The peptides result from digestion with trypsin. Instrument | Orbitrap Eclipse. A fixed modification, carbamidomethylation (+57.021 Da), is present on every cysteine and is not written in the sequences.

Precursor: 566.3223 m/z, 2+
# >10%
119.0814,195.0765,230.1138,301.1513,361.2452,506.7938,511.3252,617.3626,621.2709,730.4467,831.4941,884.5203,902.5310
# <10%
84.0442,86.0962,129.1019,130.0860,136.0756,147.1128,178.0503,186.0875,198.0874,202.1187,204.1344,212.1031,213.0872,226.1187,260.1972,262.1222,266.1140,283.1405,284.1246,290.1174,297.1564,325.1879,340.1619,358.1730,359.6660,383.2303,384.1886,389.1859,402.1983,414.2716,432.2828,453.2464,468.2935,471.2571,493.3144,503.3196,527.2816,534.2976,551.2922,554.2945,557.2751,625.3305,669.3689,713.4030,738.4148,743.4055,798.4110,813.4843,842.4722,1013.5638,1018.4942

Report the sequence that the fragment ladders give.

The 2+ precursor ion, m/z 566.3223, has neutral mass 1130.630 Da.

y-ion ladder, read starting at the C-terminus, from H2O plus a proton (19.018):
y1 147.1128: +128.0950 = K
y2 260.1972: +113.0844 = L/I
y3 361.2452: +101.0480 = T
y4 432.2828: +71.0376 = A
y5 503.3196: +71.0368 = A
y6 617.3626: +114.0430 = N
y7 730.4467: +113.0841 = L/I
y8 831.4941: +101.0474 = T
y9 902.5310: +71.0369 = A
Subtract the last y ion from the whole peptide (MH+): 229.11 = perhaps Q + T (order unknown)

b series, reading in from the N-terminus, initial value a proton (1.007):
b2 230.1138: +229.1065 = perhaps Q + T (order unknown)
b3 301.1513: +71.0375 = A
b4 402.1983: +101.0470 = T

That gives [gap 229.1065]ATLNAATLK; these steps do not settle the rest. Read L as L or I.

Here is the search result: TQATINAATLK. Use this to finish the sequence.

229.1065 Da is TQ, whose residues add up to 229.106.
The peptide's calculated mass is 1130.630 Da.

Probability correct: 99%
Peak annotations: 84.04 = Imm-Q-17; 86.10 = Imm-L/I; 129.10 = y(1)-18; 130.09 = y(1)-17; 147.11 = y(1); 186.09 = int(NA); 202.12 = a(2); 212.10 = b(2)-18; 213.09 = b(2)-17; 230.11 = b(2); 260.20 = y(2); 283.14 = b(3)-18; 284.12 = b(3)-17; 301.15 = b(3); 358.17 = int(NAAT); 361.25 = y(3); 384.19 = b(4)-18; 402.20 = b(4); 414.27 = y(4)-18; 432.28 = y(4); 503.32 = y(5); 506.79 = y(10)-18^2; 617.36 = y(6); 730.45 = y(7); 813.48 = y(8)-18; 831.49 = y(8); 884.52 = y(9)-18; 902.53 = y(9); 1013.56 = y(10)-17